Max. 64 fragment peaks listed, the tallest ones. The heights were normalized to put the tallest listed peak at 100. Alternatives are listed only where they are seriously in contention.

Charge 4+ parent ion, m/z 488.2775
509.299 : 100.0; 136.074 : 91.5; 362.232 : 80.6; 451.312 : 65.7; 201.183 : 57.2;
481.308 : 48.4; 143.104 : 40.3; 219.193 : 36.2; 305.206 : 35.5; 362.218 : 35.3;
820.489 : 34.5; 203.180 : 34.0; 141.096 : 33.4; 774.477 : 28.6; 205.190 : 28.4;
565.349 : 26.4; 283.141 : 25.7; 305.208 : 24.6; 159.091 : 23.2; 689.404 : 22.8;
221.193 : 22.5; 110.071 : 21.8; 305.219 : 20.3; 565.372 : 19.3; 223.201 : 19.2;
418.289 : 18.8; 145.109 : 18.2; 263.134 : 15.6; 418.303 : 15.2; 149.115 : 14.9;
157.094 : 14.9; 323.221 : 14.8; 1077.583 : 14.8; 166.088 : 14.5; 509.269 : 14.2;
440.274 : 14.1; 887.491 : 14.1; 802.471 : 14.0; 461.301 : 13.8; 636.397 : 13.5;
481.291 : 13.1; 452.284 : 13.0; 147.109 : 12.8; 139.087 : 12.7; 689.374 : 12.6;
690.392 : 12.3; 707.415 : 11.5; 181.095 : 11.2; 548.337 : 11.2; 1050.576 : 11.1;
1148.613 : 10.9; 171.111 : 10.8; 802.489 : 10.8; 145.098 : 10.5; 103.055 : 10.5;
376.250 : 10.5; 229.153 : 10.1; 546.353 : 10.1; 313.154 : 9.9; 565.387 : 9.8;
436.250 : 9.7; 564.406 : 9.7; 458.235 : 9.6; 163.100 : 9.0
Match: (+304.21)-GFPTIYFSPANK(+304.21)
Reliability: confident, 98%
Monoisotopic mass: 1949.0872 Da; Precursor mass error: -3.2 ppm; Intensity explained: 37%; Backbone bonds with an ion: 7 of 11; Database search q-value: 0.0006; From protein: Protein disulfide-isomerase (PDIA3, A0ABI8ACP4); Location: 449-460; Measured neutral mass: 1949.081 Da; Residues the ladder does not order: P3-T4, Y6-P9
Fragment annotation: y1 = 451.31 | y2 = 565.37 | y3 = 636.40 | b1 = 362.23 | b2 = 509.30 | b4 = 707.42 | b5 = 820.49 | y2-NH3 = 548.34 | b4-H2O = 689.40 | b5-H2O = 802.47 | a2 = 481.31 | int. PAN = 283.14 | immonium Y = 136.07

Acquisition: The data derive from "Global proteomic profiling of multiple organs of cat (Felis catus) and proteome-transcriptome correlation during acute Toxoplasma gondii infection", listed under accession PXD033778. Source species: Felis catus. Conditions of this sample: time: 7 days post-infection. Peptides were produced with trypsin as the protease. Instrument of acquisition: TripleTOF 5600.